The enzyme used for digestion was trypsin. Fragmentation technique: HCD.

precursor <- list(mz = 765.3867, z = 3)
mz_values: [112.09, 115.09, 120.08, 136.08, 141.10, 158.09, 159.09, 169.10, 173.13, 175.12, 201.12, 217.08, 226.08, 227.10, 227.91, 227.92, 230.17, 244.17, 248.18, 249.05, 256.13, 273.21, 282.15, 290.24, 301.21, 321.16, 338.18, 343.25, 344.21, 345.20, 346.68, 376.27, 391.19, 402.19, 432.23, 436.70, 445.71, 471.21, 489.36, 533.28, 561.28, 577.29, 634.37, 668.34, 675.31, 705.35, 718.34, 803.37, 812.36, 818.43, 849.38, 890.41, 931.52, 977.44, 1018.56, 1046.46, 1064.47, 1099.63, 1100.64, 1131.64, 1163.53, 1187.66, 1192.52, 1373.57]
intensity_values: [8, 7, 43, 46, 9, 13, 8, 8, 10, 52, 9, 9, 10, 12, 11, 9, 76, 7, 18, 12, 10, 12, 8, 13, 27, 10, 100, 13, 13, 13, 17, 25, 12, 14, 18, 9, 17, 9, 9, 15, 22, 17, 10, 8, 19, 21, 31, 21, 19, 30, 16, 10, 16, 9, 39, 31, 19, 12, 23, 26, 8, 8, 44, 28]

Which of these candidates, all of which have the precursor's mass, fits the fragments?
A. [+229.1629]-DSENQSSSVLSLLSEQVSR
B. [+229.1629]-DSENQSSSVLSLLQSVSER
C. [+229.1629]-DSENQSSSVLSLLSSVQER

B = [+229.1629]-DSENQSSSVLSLLQSVSER. Matched b and y ions by option: 15 for A, 17 for B and 15 for C.

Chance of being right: 0.90
Peak labels: immonium R-NH3 112.09, y1-NH3 158.09, y1 175.12, intact tag 230.17, b1 345.20, y3 391.19, b2 432.23, a3 533.28, b3 561.28, y5 577.29, b4 675.31, y6 705.35, b5 803.37, y7 818.43, b6 890.41, y8 931.52, b7 977.44, y9 1018.56, b8-H2O 1046.46, b8 1064.47, y10 1131.64, b9 1163.53